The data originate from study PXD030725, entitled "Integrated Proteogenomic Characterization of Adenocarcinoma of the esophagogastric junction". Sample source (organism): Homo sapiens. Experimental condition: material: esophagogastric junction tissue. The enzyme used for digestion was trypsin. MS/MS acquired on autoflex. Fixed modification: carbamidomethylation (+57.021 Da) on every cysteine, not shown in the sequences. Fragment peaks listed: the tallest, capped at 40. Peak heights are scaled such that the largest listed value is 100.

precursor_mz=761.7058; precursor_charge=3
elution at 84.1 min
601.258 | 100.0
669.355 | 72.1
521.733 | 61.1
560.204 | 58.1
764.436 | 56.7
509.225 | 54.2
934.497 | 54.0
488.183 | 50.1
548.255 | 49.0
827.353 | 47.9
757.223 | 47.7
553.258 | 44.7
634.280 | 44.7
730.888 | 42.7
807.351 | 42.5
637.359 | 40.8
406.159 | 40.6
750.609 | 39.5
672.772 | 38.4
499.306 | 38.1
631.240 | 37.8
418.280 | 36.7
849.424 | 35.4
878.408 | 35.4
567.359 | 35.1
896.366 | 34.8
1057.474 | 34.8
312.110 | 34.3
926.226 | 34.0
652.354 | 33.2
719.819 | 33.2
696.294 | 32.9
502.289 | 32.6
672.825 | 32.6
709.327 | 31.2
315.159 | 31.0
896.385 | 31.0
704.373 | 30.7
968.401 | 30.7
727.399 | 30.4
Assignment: no reliable match
Measured neutral mass: 2282.096 Da